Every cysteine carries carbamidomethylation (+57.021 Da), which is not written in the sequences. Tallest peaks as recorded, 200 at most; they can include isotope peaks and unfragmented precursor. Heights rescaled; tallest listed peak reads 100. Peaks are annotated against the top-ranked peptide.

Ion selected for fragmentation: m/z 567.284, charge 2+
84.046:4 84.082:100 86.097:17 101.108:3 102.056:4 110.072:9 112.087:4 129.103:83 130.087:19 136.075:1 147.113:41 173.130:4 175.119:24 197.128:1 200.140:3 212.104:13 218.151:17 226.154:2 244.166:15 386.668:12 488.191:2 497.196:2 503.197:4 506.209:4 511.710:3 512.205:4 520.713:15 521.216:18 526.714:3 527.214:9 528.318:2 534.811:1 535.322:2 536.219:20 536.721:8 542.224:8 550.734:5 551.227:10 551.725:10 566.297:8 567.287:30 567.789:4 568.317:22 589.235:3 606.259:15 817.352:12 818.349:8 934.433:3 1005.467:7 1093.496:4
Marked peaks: y(1) (147.113), y(2) (218.151), y(5) (528.318), y(8) (934.433), y(9) (1005.467), b(2) (200.140), b(5) (606.259), b(7) (817.352), y(1)-H2O (129.103), y(1)-NH3 (130.087), b(5)-NH3 (589.235), a(1) (101.108), parent 2+ (567.287), imm E-H2O (84.046), imm K-NH3 (84.082), imm E (102.056), parent 2+ 13C (567.789), b(7) 13C (818.349)
Best candidate: KAM(diox)ENPNVAK, probability 90%
Molecular formula: C46H80N14O17S
Calculated monoisotopic mass: 1132.5547 Da
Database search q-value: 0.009
Precursor neutral mass: 1132.553 Da
Order not fixed by the main ion series: M3-N5, P6-N7

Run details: organism=Leishmania mexicana MHOM/GT/2001/U1103. The sample: run type: fraction series; time: promastigote stage; material: deflagellated cell bodies; extract: detergent-soluble (1% octylglucoside supernatant); fraction: gel slice 3. The peptides result from digestion with trypsin. Spectra from Q Exactive.